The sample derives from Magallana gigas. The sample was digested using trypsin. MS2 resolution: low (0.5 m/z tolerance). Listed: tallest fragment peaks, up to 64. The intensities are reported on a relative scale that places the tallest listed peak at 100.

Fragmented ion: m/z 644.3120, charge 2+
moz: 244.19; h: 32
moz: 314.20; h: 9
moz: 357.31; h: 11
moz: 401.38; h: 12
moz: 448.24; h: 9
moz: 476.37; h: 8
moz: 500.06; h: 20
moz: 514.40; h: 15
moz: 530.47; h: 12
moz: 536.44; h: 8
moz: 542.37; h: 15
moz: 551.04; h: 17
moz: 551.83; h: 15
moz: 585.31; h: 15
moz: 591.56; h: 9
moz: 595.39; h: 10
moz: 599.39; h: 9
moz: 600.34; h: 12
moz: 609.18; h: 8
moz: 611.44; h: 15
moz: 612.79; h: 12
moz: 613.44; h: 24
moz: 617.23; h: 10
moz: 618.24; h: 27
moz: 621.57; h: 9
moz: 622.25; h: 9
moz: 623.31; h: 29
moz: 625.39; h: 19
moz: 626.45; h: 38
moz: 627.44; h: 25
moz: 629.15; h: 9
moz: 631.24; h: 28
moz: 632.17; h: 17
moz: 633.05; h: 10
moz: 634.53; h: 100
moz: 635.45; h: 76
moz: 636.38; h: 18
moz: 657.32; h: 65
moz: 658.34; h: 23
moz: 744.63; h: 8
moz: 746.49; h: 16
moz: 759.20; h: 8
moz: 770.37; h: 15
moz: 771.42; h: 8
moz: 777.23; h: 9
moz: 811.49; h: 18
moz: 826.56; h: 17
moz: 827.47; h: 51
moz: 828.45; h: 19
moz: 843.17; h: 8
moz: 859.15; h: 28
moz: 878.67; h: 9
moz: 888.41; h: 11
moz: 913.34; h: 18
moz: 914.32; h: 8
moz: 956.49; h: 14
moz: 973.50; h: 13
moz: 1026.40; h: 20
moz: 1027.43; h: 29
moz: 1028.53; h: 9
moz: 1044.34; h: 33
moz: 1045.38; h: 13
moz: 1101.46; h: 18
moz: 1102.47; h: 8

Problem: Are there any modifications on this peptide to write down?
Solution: None to report.

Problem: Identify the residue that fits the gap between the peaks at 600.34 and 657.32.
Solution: Measured gap 56.98 versus residue mass 57.02: a match to glycine (G).

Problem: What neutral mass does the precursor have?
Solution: The neutral mass is 1286.609 Da, from (m/z − 1.00728) × 2.

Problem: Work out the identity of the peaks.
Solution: 244.19 -> y2+; 357.31 -> y3+; 500.06 -> b5-H2O+; 514.40 -> y10++; 600.34 -> y5+; 631.24 -> b6+; 657.32 -> y6+; 658.34 -> y6+ isotope; 770.37 -> y7+; 771.42 -> y7+ isotope; 827.47 -> y8+; 828.45 -> y8+ isotope; 913.34 -> b9-H2O+; 956.49 -> y9+; 1026.40 -> b10-H2O+; 1027.43 -> y10+ or b10-NH3+; 1044.34 -> b10+; 1045.38 -> b10+ isotope

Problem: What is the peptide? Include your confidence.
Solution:
1. EMAEGLGNEIPK (probable, 90%)

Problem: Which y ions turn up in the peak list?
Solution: y2, y3, y5, y6, y7, y8, y9 and y10.